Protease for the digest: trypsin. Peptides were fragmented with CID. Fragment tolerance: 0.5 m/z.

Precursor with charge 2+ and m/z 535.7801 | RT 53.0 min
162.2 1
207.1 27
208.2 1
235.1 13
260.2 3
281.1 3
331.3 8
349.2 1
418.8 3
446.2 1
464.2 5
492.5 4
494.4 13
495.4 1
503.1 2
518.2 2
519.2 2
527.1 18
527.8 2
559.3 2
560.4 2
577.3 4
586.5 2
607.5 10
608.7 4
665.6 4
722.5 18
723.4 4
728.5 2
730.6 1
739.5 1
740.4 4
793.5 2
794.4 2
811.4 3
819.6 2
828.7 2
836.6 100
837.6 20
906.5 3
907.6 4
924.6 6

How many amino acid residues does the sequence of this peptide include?
It has 9 residues.

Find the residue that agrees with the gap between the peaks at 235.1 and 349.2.
Spacing 114.1 -> asparagine (N), residue mass 114.0.

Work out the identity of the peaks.
836.6 y7; 207.1 a2; 837.6 y7 isotope; 527.1 precursor-H2O++; 722.5 y6; 235.1 b2; 494.4 y4; 607.5 y5; 331.3 y3; 924.6 b8; 464.2 b4; 492.5 y8++; 577.3 b5; 740.4 b6; 907.6 b8-NH3; 418.8 y7++; 906.5 b8-H2O; 260.2 y2; 811.4 b7; 793.5 b7-H2O; 559.3 b5-H2O; 495.4 y4 isotope; 446.2 b4-H2O; 349.2 b3

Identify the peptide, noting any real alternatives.
  SFNDLYALK (confidence 99%)

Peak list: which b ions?
b2, b3, b4, b5, b6, b7 and b8.

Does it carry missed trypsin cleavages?
There are none.